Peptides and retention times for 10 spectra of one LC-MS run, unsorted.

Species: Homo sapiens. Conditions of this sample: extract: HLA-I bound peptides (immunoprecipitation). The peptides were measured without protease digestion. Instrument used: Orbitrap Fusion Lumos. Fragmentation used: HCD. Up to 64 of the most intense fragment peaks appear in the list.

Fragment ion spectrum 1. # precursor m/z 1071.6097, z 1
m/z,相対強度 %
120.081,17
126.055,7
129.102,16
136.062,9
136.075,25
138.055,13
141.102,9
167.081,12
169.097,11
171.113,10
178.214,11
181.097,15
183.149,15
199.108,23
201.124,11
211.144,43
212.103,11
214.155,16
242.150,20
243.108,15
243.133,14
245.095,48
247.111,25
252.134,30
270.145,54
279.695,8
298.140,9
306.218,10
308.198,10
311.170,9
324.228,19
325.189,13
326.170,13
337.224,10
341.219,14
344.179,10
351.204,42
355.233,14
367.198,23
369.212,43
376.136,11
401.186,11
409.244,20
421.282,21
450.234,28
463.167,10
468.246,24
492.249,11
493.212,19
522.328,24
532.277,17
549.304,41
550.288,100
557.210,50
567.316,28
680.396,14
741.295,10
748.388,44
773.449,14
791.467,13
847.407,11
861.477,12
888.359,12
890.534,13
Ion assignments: 550.288 y5; 748.388 y7 +PT; 861.477 y8 +L; 211.144 b2 +LP; 324.228 b3 +L; 421.282 b4 +P; 522.328 b5 +T; 791.467 b8 +PAT; 890.534 b9 +V; 532.277 y5-18; 773.449 b8-18; 183.149 a2; 252.134 int. TPA-18; 270.145 int. TPA; 308.198 int. PLP; 367.198 int. PTPA; 369.212 int. PATV; 409.244 int. PLPT; 468.246 int. PTPAT; 567.316 int. PTPATV; 136.075 Imm-Y
Best candidate: LPLPTPATVY, 0.99
Elution time: 84.4 minutes

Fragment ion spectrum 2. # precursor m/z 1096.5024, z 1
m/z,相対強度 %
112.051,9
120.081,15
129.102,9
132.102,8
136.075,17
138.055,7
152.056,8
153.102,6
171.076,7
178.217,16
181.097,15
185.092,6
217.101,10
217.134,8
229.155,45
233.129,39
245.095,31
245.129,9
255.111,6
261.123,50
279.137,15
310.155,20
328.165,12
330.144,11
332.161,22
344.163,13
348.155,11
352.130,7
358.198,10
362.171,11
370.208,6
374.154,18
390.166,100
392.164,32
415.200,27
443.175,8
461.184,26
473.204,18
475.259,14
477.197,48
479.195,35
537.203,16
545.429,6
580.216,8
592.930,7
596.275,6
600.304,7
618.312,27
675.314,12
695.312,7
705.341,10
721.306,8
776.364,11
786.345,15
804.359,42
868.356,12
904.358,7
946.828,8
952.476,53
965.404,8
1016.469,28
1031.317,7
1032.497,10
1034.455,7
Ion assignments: 132.102 y1 +L; 229.155 y2 +P; 358.198 y3 +E; 618.312 y5 +PY; 705.341 y6 +S; 245.095 b2 +M[+15.9949]P; 392.164 b3 +F; 479.195 b4 +S; 868.356 b7 +PYE; 965.404 b8 +P; 600.304 y5-18; 181.097 b2-64; 328.165 b3-64; 415.200 b4-64; 461.184 b4-18; 675.314 b6-64; 721.306 b6-18; 804.359 b7-64; 217.101 a2; 1032.497 parent-64; 330.144 int. SPY-18; 332.161 int. PFS; 348.155 int. SPY; 390.166 int. PYE; 477.197 int. SPYE; 120.081 Imm-F; 136.075 Imm-Y
Best candidate: M[+15.9949]PFSPYEPL, 0.99
Elution time: 80.3 minutes

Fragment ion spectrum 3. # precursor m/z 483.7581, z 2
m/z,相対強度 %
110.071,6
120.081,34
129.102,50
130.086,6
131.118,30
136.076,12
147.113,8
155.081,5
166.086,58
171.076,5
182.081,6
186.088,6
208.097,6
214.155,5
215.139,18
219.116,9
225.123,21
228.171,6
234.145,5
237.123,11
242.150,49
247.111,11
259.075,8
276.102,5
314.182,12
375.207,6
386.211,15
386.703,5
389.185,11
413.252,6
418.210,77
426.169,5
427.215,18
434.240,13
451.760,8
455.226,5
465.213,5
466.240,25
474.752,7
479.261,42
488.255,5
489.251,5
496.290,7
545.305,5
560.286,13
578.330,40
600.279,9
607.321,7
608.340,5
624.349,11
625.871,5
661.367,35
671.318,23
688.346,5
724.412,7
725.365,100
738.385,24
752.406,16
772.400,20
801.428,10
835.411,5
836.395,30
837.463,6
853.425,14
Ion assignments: 166.086 y1 +F; 237.123 y2 +A; 479.261 y5 +KGG; 578.330 y6 +V; 725.365 y7 +M[+15.9949]; 853.425 y8 +Q; 427.215 y8^2+; 242.150 b2 +IQ; 389.185 b3 +M[+15.9949]; 488.255 b4 +V; 801.428 b8; 661.367 y7-64; 836.395 y8-17; 225.123 b2-17; 214.155 a2; 451.760 parent-64^2+; 474.752 parent-18^2+; 186.088 int. GGA; 219.116 int. M[+15.9949]V-28; 228.171 int. VK; 247.111 int. M[+15.9949]V; 276.102 int. QM[+15.9949]; 314.182 int. KGGA; 375.207 int. M[+15.9949]VK; 120.081 Imm-F
Best candidate: IQM[+15.9949]VKGGAF, 0.99
Elution time: 44.9 minutes

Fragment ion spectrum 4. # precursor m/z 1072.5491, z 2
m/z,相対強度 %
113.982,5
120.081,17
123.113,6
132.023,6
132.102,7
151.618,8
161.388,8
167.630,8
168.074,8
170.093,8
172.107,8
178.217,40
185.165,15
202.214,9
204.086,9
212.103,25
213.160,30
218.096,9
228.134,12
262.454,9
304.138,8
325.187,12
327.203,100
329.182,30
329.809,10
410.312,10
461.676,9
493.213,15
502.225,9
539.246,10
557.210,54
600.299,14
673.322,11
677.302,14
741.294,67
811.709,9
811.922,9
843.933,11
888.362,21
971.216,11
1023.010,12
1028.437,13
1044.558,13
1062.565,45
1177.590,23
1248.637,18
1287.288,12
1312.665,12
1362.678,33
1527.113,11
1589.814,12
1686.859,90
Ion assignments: 132.102 y1 +L; 1062.565 y9; 1177.590 y10 +D; 1248.637 y11 +A; 1362.678 y12 +N; 1589.814 y14 +NL; 1686.859 y15 +P; 843.933 y15^2+; 1023.010 y18^2+ +LNM; 213.160 b2 +VL; 327.203 b3 +N; 329.182 y3-18; 1044.558 y9-18; 673.322 y12-17^2+; 185.165 a2; 212.103 int. PN; 228.134 int. LN; 325.187 int. PNL; 120.081 Imm-F
Best candidate: VLNMPNLNADQRNGFIQSL, 0.99
Elution time: 86.3 minutes

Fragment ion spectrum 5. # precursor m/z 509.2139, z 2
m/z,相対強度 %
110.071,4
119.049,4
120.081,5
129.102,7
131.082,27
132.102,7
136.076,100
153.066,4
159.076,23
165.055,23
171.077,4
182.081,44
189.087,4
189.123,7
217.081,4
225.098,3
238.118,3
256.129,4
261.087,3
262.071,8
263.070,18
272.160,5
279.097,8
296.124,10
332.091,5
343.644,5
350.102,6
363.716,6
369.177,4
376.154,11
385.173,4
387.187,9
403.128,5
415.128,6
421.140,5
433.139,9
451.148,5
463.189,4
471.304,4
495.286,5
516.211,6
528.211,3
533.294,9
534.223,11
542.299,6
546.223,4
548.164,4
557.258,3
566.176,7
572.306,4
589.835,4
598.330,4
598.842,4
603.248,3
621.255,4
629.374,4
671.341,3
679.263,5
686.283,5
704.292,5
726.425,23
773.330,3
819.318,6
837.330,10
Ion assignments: 182.081 y1 +Y; 296.124 y2 +N; 159.076 b2 +SA; 272.160 b3 +I; 387.187 b4 +D; 534.223 b5 +M[+15.9949]; 621.255 b6 +S; 279.097 y2-17; 369.177 b4-18; 516.211 b5-18; 557.258 b6-64; 603.248 b6-18; 704.292 b7-18; 819.318 b8-17; 131.082 a2; 171.077 int. ST-18; 189.087 int. ST; 263.070 int. DM[+15.9949]; 332.091 int. DM[+15.9949]S-18; 350.102 int. DM[+15.9949]S; 376.154 int. IDM[+15.9949]; 451.148 int. DM[+15.9949]ST; 463.189 int. IDM[+15.9949]S; 136.076 Imm-Y
Best candidate: SAIDM[+15.9949]STNY, 0.99
Elution time: 45.2 minutes

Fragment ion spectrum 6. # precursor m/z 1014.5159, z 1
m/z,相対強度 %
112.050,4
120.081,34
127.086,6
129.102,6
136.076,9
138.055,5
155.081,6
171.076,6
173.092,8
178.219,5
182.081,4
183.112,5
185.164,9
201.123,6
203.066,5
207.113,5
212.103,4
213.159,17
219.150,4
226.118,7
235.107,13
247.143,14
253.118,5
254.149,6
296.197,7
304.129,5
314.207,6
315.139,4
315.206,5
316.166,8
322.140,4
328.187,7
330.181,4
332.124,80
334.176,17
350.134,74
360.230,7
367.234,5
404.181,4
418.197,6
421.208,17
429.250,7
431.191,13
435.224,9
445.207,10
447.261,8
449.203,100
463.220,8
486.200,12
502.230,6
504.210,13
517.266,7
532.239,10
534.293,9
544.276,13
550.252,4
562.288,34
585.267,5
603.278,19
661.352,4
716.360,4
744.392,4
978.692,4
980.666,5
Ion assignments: 182.081 y1 +Y; 253.118 y2 +A; 203.066 b2 +DS; 350.134 b3 +F; 449.203 b4 +V; 562.288 b5 +L; 661.352 b6 +V; 235.107 y2-18; 435.224 y4-18; 431.191 b4-18; 544.276 b5-18; 744.392 b7-18; 322.140 a3; 421.208 a4; 534.293 a5; 155.081 int. TA-18; 173.092 int. TA; 183.112 int. VT-18; 185.164 int. VL-28; 201.123 int. VT; 213.159 int. VL; 219.150 int. FV-28; 247.143 int. FV; 296.197 int. LVT-18; 314.207 int. LVT; 316.166 int. SFV-18; 334.176 int. SFV; 360.230 int. FVL; 447.261 int. SFVL; 120.081 Imm-F; 136.076 Imm-Y
Best candidate: DSFVLVTAY, 0.99
Elution time: 88.1 minutes

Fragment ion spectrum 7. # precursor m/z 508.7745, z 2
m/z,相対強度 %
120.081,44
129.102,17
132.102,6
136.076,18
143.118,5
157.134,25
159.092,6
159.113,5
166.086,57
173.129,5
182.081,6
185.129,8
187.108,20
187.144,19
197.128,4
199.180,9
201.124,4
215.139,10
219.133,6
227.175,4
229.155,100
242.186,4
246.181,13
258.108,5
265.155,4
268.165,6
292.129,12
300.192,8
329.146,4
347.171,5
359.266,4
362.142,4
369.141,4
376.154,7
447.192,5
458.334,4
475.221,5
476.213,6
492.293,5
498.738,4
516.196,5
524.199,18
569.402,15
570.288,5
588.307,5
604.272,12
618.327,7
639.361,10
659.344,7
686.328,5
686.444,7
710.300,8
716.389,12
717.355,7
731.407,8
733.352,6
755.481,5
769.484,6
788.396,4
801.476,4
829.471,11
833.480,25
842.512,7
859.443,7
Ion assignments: 132.102 y1 +L; 229.155 y2 +P; 300.192 y3 +A; 347.171 b3 +FAQ; 476.213 b4 +E; 604.272 b5 +Q; 717.355 b6 +I; 788.396 b7 +A; 329.146 int. AQE; 120.081 Imm-F
Best candidate: FAQEQIAPL, 0.99
Likely also present: AIM[+15.9949]DIVIKV, charge 2, m/z 509.30; its peaks: 185.129 b2; 246.181 y2; 359.266 y3; 447.192 b4; 458.334 y4; 659.344 b6; 686.444 y6; 833.480 y7
Elution time: 72.9 minutes

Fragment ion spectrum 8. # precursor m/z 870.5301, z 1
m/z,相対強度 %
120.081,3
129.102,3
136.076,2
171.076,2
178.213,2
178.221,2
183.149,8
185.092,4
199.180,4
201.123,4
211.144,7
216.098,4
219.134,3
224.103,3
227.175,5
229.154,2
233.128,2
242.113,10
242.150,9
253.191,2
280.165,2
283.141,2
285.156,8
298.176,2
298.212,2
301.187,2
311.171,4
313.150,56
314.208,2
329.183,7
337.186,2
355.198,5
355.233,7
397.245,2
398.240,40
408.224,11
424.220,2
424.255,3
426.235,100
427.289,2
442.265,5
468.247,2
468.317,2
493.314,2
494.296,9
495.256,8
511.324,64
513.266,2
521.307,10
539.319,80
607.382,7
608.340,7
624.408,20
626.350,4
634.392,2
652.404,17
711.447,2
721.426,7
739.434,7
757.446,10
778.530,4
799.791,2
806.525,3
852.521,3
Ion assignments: 219.134 y2 +SL; 757.446 y8; 211.144 b2 +LP; 298.176 b3 +S; 355.198 b4 +G; 426.235 b5 +A; 539.319 b6 +I; 652.404 b7 +L; 739.434 b8 +S; 201.123 y2-18; 314.208 y3-18; 427.289 y4-18; 337.186 b4-18; 408.224 b5-18; 521.307 b6-18; 634.392 b7-18; 721.426 b8-18; 183.149 a2; 398.240 a5; 511.324 a6; 624.408 a7; 852.521 parent-18; 185.092 int. PS; 199.180 int. IL-28; 216.098 int. SGA; 224.103 int. PSG-18; 227.175 int. IL; 242.113 int. PSG; 242.150 int. GAI; 298.212 int. AIL; 313.150 int. PSGA; 329.183 int. SGAI; 355.233 int. GAIL
Best candidate: LPSGAILSL, 0.99
Elution time: 88.7 minutes

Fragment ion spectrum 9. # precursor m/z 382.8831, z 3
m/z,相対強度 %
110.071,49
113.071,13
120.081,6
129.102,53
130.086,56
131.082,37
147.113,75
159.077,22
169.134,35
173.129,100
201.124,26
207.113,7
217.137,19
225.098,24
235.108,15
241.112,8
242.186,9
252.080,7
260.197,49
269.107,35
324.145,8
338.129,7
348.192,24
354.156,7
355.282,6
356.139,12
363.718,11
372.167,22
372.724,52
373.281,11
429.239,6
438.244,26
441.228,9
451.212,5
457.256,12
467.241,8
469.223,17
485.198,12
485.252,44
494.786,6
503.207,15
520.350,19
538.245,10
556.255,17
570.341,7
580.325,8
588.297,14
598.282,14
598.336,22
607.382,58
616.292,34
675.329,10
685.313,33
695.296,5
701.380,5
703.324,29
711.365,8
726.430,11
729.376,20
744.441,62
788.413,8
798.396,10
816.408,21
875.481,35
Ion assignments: 147.113 y1 +K; 260.197 y2 +L; 373.281 y3 +I; 520.350 y4 +F; 607.382 y5 +S; 744.441 y6 +H; 372.724 y6^2+; 875.481 y7 +M; 438.244 y7^2+; 494.786 y8^2+ +L; 159.077 b2 +AS; 129.102 y1-18; 130.086 y1-17; 242.186 y2-18; 726.430 y6-18; 363.718 y6-18^2+; 429.239 y7-18^2+; 131.082 a2; 173.129 int. SL-28; 201.124 int. SL; 207.113 int. SF-28; 225.098 int. HS; 235.108 int. SF; 241.112 int. MH-28; 269.107 int. MH; 338.129 int. MHS-18; 348.192 int. SFI; 354.156 int. HSF-18; 356.139 int. MHS; 372.167 int. HSF; 469.223 int. SLMH; 485.252 int. HSFI; 503.207 int. MHSF; 110.071 Imm-H; 120.081 Imm-F
Best candidate: ASLMHSFILK, 0.99
Elution time: 66.6 minutes

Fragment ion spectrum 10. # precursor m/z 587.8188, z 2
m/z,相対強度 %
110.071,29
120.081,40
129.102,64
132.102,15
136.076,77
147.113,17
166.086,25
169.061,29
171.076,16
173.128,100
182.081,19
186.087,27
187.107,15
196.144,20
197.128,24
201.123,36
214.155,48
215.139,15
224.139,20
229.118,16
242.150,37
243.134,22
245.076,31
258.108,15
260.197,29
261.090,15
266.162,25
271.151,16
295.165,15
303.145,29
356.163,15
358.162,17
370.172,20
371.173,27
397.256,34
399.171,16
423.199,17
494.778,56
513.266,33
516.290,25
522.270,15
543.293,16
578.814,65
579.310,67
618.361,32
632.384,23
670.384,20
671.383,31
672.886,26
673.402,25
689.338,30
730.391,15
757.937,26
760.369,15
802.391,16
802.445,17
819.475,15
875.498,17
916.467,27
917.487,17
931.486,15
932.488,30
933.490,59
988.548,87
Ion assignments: 132.102 y1 +I; 260.197 y2 +K; 397.256 y3 +H; 673.402 y5 +YI; 802.445 y6 +E; 933.490 y7 +M; 242.150 b2 +QI; 522.270 b8^2+; 916.467 y7-17; 224.139 b2-18; 356.163 b3-17; 760.369 b6-18; 513.266 b8-18^2+; 214.155 a2; 578.814 parent-18^2+; 579.310 parent-17^2+; 110.071 Imm-H; 136.076 Imm-Y
Best candidate: QIMEYIHKI, 0.99
Elution time: 61.7 minutes